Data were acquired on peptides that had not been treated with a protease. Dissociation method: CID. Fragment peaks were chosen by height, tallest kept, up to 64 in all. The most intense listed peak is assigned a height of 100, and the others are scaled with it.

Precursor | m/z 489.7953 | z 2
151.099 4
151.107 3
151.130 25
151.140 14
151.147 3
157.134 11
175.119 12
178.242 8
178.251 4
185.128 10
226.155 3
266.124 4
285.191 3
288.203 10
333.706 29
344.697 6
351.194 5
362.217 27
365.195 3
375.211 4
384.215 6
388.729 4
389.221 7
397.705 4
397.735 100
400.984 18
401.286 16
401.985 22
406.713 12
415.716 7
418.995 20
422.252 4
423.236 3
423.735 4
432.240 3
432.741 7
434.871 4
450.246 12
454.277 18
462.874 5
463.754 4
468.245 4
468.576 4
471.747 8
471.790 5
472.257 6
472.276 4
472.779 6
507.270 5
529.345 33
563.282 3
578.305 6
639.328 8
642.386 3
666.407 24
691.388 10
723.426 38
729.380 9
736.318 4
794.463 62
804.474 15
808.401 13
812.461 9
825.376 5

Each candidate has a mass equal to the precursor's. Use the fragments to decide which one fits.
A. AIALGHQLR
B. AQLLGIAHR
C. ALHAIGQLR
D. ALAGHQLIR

ALAGHQLIR, option D. Number of matched b and y ions: 10 for A, 5 for B, 8 for C and 16 for D.

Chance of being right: 99%
Labelled peaks: 157.134 = a2, 175.119 = y1, 185.128 = b2, 266.124 = internal-HQ, 288.203 = y2, 333.706 = y5 2+, 362.217 = y6 2+, 389.221 = y7-NH3 2+, 397.735 = y7 2+, 401.286 = y3, 422.252 = a5, 432.240 = b5-H2O, 450.246 = b5, 454.277 = y8 2+, 529.345 = y4, 578.305 = b6, 666.407 = y5, 691.388 = b7, 723.426 = y6, 794.463 = y7, 804.474 = b8